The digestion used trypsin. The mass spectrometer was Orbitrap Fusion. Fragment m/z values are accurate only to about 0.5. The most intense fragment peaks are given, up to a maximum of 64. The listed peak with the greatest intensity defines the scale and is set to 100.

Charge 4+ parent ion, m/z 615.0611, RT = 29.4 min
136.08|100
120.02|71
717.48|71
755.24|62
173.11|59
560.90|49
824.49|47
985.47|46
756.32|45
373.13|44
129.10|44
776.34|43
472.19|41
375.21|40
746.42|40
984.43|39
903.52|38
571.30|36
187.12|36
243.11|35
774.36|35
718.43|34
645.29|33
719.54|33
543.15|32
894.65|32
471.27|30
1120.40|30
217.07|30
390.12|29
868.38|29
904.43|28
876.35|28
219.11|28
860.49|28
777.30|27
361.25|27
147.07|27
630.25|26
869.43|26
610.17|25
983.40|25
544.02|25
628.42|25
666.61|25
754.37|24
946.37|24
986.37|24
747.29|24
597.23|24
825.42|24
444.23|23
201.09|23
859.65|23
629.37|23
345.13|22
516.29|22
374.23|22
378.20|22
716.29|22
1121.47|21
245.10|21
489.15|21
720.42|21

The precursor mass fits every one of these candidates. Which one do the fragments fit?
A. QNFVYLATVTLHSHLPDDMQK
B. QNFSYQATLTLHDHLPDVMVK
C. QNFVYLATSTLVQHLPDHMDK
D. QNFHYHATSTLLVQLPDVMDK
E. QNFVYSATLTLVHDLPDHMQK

Option E, QNFVYSATLTLVHDLPDHMQK. Matching the b and y ions to the spectrum gives 8 for A, 5 for B, 14 for C, 7 for D and 22 for E.

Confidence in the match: secure, 99%
Fragment annotation:
120.02 → Imm-F
129.10 → y1-H2O
136.08 → Imm-Y
147.07 → y1
243.11 → b2
378.20 → y6^2
390.12 → b3
471.27 → b4-H2O
489.15 → b4
543.15 → y4
560.90 → y9^2
610.17 → y10^2
717.48 → y12^2
755.24 → y6
774.36 → y13^2
824.49 → y14^2
868.38 → y7
903.52 → y16^2
983.40 → y8
985.47 → y17^2
1120.40 → y9
1121.47 → y9 13C